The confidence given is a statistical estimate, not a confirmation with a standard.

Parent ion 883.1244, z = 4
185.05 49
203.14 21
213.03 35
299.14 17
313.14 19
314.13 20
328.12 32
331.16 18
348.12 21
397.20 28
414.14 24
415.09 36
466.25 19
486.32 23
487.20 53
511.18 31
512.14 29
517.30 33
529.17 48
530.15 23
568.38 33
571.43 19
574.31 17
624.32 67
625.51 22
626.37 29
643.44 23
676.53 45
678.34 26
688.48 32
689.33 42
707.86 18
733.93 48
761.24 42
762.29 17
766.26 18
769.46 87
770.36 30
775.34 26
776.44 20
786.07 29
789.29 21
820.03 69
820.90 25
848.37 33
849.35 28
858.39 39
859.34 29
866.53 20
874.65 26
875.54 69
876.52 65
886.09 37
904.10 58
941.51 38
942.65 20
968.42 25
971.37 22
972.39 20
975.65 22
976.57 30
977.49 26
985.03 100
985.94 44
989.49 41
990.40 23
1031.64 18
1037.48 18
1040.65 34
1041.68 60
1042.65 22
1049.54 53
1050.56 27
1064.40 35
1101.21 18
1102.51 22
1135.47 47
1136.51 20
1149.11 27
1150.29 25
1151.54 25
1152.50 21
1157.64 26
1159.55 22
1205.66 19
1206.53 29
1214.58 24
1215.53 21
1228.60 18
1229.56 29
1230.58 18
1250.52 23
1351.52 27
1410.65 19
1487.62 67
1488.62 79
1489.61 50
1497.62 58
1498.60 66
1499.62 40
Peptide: DPDSNPYSLLDNTESDQTADTDASESHHSTNR[+10.0083]
Certainty: highly likely, 95%
Mods: a heavy SILAC label on R32; Elemental formula: C134[13C]6H211N39[15N]4O64; Monoisotopic mass: 3528.4661 Da; Error: +0.7 ppm; Cleavages seen: 21 of 31; Species: Homo sapiens; Stretches of unproven order: D1-P2, P6-Y7, S8-L9, D11-T13, D16-Q17, A19-D20, S24-E25, S29-T30, N31-R32
Matched peaks:
985.03,y18++
769.46,y14++
820.03,y15++
624.32,y5+
1049.54,y19++
487.20,y4+
185.05,y1+ or a2+
733.93,y20+++ or y13++
529.17,b5+
1135.47,y10+
761.24,y6+
989.49,b9+
941.51,y17++
415.09,b4+
213.03,b2+
1064.40,y9+
848.37,y7+
568.38,y10++
328.12,b3+
511.18,b5-H2O+
397.20,b4-H2O+
1351.52,y12+
1214.58,y22++
1250.52,y11+
990.40,b9+ M+1
971.37,b9-H2O+
1102.51,b10+
625.51,y5+ M+1
789.29,b7+
1136.51,y10+ M+1
1205.66,y22-H2O++
299.14,y2+
762.29,y6+ M+1

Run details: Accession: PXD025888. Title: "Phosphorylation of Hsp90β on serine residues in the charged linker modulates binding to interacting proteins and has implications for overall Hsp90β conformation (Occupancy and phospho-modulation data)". In terms of species, the sample is from Homo sapiens. Spectra from Orbitrap Fusion. Fragments were measured at unit resolution, so match them within 0.5 m/z.